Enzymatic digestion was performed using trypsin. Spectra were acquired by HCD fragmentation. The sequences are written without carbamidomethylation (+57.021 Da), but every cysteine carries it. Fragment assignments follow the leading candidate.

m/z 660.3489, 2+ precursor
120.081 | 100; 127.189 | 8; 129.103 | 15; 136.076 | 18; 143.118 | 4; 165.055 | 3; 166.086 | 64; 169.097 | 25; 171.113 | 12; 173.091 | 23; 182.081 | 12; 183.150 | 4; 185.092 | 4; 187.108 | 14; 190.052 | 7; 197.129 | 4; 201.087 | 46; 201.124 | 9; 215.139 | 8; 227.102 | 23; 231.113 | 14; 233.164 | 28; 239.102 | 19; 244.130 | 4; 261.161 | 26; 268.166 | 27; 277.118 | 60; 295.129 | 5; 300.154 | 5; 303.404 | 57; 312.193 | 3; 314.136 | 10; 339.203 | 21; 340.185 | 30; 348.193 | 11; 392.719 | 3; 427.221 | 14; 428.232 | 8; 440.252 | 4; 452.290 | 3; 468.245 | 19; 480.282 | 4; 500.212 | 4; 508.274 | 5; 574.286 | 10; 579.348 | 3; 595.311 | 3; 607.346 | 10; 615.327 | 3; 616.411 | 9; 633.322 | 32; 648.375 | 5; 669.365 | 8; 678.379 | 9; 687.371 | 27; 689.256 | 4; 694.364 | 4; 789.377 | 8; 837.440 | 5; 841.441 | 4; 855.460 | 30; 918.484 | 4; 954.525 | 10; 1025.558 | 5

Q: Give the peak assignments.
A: 120.08 imm. F; 166.09 y1; 277.12 y2-H2O; 201.09 int AE; 633.32 y6; 855.46 b8; 340.19 int PEL; 233.16 a2; 268.17 int PAV; 687.37 b6; 261.16 b2; 169.10 int PA; 227.10 int PE; 173.09 int AE-CO; 339.20 int PAVA; 468.25 int PAVAE; 427.22 int LSPE; 171.11 int AV; 348.19 b3; 954.53 b9; 607.35 int PELPAV; 314.14 int SPE; 574.29 b5; 201.12 int LS; 669.37 b6-H2O; 508.27 int PELPA; 300.15 int VAE; 837.44 b8-H2O; 1025.56 b10; 295.13 y2; 143.12 int AV-CO; 185.09 int SP

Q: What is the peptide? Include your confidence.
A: FLSPELPAVAEF 99%

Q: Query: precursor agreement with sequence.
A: Taking 660.3477 as the calculated m/z, the error equals +1.8 ppm.

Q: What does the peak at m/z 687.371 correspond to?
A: Ion: b6. m/z: 687.371. Corresponds to the first 6 residues (FLSPEL), charge 1+.